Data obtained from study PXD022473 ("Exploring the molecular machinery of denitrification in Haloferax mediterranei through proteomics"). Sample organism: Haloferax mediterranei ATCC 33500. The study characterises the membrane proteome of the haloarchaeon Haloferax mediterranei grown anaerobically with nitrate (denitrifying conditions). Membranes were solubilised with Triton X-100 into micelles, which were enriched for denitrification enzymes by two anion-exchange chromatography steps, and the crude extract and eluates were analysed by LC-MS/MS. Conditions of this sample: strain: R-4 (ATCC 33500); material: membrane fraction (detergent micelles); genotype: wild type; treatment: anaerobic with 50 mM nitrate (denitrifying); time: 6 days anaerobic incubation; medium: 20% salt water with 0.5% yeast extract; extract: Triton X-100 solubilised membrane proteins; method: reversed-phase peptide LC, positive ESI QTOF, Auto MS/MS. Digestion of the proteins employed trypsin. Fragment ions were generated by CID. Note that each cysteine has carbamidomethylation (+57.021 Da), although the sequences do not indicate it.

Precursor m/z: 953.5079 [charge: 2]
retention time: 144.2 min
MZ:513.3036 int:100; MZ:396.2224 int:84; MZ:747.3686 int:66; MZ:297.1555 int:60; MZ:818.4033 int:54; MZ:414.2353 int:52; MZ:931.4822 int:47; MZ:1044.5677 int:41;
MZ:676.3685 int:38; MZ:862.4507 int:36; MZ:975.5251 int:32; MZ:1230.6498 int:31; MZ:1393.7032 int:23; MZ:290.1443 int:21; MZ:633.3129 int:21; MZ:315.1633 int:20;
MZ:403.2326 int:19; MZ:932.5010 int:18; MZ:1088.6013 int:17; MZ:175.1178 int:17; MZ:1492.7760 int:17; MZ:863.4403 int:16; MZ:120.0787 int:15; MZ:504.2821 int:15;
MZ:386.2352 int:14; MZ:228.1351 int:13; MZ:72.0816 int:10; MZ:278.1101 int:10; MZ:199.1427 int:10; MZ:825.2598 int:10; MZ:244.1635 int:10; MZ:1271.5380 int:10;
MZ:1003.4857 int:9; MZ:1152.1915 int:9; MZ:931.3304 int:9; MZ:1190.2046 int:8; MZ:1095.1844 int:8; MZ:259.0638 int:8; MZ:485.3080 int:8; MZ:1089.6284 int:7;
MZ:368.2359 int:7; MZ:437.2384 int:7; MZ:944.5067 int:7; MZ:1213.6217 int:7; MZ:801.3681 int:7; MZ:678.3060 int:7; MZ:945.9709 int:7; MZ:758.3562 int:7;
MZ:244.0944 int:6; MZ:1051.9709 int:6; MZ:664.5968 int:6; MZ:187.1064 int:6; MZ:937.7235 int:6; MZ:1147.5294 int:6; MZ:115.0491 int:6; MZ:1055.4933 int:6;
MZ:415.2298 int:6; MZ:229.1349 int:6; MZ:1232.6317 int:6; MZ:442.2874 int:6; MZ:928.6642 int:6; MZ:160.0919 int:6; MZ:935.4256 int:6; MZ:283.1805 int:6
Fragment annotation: imm(V) at 72.0816; b1 at 115.0491; y1 at 175.1178; int SV at 187.1064; int VV at 199.1427; b2 at 228.1351; int NE at 244.0944; y2 at 290.1443; b3-H2O at 297.1555; b3 at 315.1633; b4-H2O at 396.2224; y3 at 403.2326; b4 at 414.2353; a5 at 485.3080; y4 at 504.2821; b5 at 513.3036; y5 at 633.3129; b6 at 676.3685; y6 at 747.3686; y7-NH3 at 801.3681; y7 at 818.4033; b7 at 862.4507; y8 at 931.4822; p-H2O++ at 944.5067; b8 at 975.5251; y9 at 1044.5677; b9 at 1088.6013; y10-NH3 at 1213.6217; y10 at 1230.6498; y11 at 1393.7032; y12 at 1492.7760
Best candidate: (carb)-ALSVVYWLLANETLDR
Confidence: probable, 90%
Not ruled out: none
Modified residues: carbamylation on the N-terminus
Formula: C87H136N22O26
Calculated mass: 1904.9996 Da
Mass error: +0.9 ppm
Share of listed intensity explained: 77%
Bonds covered: 15 of 15
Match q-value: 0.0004
Precursor neutral mass: 1905.001 Da
Residues whose order the peaks leave open: none